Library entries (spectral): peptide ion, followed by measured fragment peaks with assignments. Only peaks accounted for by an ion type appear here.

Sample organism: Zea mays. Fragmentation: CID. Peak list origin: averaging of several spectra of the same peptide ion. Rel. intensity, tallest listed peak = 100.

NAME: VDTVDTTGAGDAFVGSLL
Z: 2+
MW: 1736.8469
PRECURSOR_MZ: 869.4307
m/z,I(rel) (%),Ion
245.180,30,y2
314.200,38,y3-H2O
371.221,28,y4-H2O
389.233,30,y4
488.299,74,y5
530.239,48,b5
613.271,24,b6-H2O
631.284,46,b6
635.367,40,y6
714.314,100,b7-H2O
732.328,44,b7
771.347,52,b8-H2O
789.350,29,b8
842.383,35,b9-H2O
860.387,69,b9
878.449,34,y9
917.401,28,b10
1006.506,36,y11
1032.437,36,b11
1103.470,75,b12
1232.527,29,b13-H2O
1250.539,67,b13
1349.600,25,b14
1475.648,24,b16-H2O
Conf.: confident

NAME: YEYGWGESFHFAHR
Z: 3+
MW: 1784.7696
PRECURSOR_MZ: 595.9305
m/z,I(rel) (%),Ion
265.115,67,a2
293.107,41,b2
383.209,28,y3
530.280,27,y4
544.254,56,y9++
665.803,100,y11++
666.295,58,y11++ M+1
667.331,76,y5
747.326,61,y12++
814.409,53,y6
1087.481,30,y9
Conf.: confident

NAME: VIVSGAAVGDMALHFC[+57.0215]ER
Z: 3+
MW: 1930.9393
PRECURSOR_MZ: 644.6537
m/z,I(rel) (%),Ion
213.157,15,b2
287.131,20,y2-NH3
611.253,40,y4
618.259,35,y10++
667.792,35,y11++
703.312,36,y12++
738.830,24,y13++
748.308,55,y5
767.340,45,y14++
810.856,100,y15++
860.390,81,y16++
932.429,25,y7
1063.472,17,y8
1235.515,36,y10
Conf.: confident

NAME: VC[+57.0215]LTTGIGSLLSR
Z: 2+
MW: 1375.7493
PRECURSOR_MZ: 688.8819
m/z,I(rel) (%),Ion
260.101,28,b2
375.163,11,int(C[+57.0215]LT)
375.227,9,y3
474.230,19,b4
557.266,13,b5-H2O
575.344,22,y5
614.291,8,b6-H2O
632.304,12,b6
632.364,84,y6
639.341,15,y12++
679.863,16,p-H2O++
745.386,14,b7
745.450,33,y7
802.467,99,y8
903.514,100,y9
1004.562,92,y10
1117.645,65,y11
Conf.: confident

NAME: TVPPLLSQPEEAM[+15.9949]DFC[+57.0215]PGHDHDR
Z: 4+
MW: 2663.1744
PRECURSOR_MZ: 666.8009
m/z,I(rel) (%),Ion
421.268,46,int(PPLL)
490.297,20,b5-H2O
497.192,21,y8++
508.306,28,b5
570.726,25,y9++
610.227,52,y15+++
610.566,89,y15+++ M+1
621.391,23,b6
628.235,46,y10++
701.756,51,y11++
737.280,34,y12++
737.778,37,y12++ M+1
801.794,61,y13++
818.463,22,b8-H2O
822.011,100,y21+++
833.351,69,y7
834.367,20,y7 M+1
857.313,16,y14-H2O++
866.316,39,y14++
882.842,30,y15-CH4SO++
905.833,21,y15-H2O++
914.844,67,y15++
Conf.: confident

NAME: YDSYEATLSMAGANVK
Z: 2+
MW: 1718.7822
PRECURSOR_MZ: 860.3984
m/z,I(rel) (%),Ion
279.090,20,b2
332.153,61,int(LSM)
366.123,39,b3
488.271,25,y5
559.310,25,y6
658.233,17,b5
690.349,59,y7
729.276,36,b6
777.380,96,y8
830.306,17,b7
890.463,41,y9
943.387,25,b8
991.512,100,y10
1062.553,47,y11
1191.591,35,y12
Conf.: confident